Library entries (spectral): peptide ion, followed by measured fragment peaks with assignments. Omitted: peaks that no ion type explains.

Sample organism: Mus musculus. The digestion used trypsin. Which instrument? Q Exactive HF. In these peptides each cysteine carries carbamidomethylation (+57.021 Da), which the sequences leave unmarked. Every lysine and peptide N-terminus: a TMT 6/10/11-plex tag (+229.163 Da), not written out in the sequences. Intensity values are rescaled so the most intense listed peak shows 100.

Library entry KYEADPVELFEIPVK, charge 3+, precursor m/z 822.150
120.081  19% "imm. F"
136.076  8% "imm. Y"
169.134  9% "internal PV-CO"
197.129  6% "internal PV"
230.171  100% "intact tag"
376.276  48% "y1+"
440.270  6% "b3++"
475.345  9% "y2+"
533.304  85% "b5++"
572.398  62% "y3+"
581.830  17% "b6++"
631.365  15% "b7++"
685.484  8% "y4+"
695.886  36% "b8++"
752.426  8% "b9++"
1065.601  21% "b5+"
Posterior probability: 0.98